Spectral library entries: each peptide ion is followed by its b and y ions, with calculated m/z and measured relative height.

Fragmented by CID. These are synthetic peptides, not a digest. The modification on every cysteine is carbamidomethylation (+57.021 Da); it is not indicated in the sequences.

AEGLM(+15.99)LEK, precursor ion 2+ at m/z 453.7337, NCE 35
147.1128 4 y1+
201.0870 43 b2+
258.1085 6 b3+
268.6411 1 y4++
276.1554 4 y2+
325.1831 1 y5++
353.6938 4 y6++
371.1925 4 b4+
389.2395 5 y3+
418.2151 8 y7++
518.2279 3 b5+
536.2748 13 y4+
631.3120 3 b6+
649.3589 5 y5+
706.3804 100 y6+
760.3546 12 b7+
835.4230 2 y7+

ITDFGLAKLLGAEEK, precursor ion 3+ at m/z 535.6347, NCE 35
215.1390 7 b2+
267.1319 1 y5++
276.1554 4 y2+
323.6740 1 y6++
330.1660 1 b3+
380.2160 1 y7++
405.1980 1 y3+
423.7396 1 b8++
444.2635 1 y8++
476.2351 1 y4+
477.2344 1 b4+
479.7820 4 y9++
480.2816 4 b9++
533.2566 1 y5+
534.2559 1 b5+
564.8348 9 y11++
565.3344 9 b11++
600.8530 1 b12++
638.3690 7 y12++
646.3406 4 y6+
647.3399 3 b6+
665.3743 1 b13++
695.8824 100 y13++
718.3770 1 b7+
729.8956 1 b14++
746.4063 62 y14++
759.4247 3 y7+
846.4720 2 b8+
887.5197 1 y8+
958.5568 1 y9+
959.5560 3 b9+
1071.6409 1 y10+
1072.6401 1 b10+
1128.6624 1 y11+
1129.6616 1 b11+
1200.6987 1 b12+
1329.7413 1 b13+

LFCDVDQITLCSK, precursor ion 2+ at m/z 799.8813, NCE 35
234.1448 4 y2+
261.1598 4 b2+
361.1993 1 y6++
394.1755 45 y3+
421.1904 12 b3+
425.2286 1 y7++
482.7420 1 y8++
507.2596 41 y4+
532.2762 1 y9++
536.2173 8 b4+
608.3073 87 y5+
635.2858 24 b5+
669.8051 100 y11++
721.3913 29 y6+
743.3392 18 y12++
750.3127 18 b6+
849.4499 25 y7+
878.3713 16 b7+
964.4768 85 y8+
991.4553 43 b8+
1063.5452 24 y9+
1092.5031 28 b9+
1178.5721 38 y10+
1205.5870 27 b10+
1338.6028 31 y11+
1365.6177 15 b11+
1452.6498 9 b12+
1485.6713 1 y12+

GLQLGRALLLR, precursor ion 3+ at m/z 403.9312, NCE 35
144.6051 1 y2++
171.1128 19 b2+
175.1190 9 y1+
201.1472 2 y3++
257.6892 1 y4++
288.2030 6 y2+
293.2078 1 y5++
299.1714 20 b3+
348.7112 5 b7++
371.2583 2 y6++
399.7690 1 y7++
401.2871 1 y3+
405.2532 1 b8++
412.2554 9 b4+
456.3111 100 y8++
461.7953 5 b9++
469.2769 1 b5+
514.3712 5 y4+
576.8824 1 y10++
585.4083 8 y5+
625.3780 3 b6+
696.4152 2 b7+
809.4992 1 b8+
922.5833 1 b9+

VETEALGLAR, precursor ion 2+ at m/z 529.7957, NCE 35
175.1190 3 y1+
229.1183 33 b2+
246.1561 12 y2+
330.1660 6 b3+
359.2401 10 y3+
365.2163 1 y7++
416.2616 77 y4+
459.2086 7 b4+
480.2614 2 y9++
600.3828 20 y6+
643.3297 31 b6+
700.3512 7 b7+
729.4254 14 y7+
813.4352 11 b8+
830.4730 100 y8+
884.4724 5 b9+
959.5156 3 y9+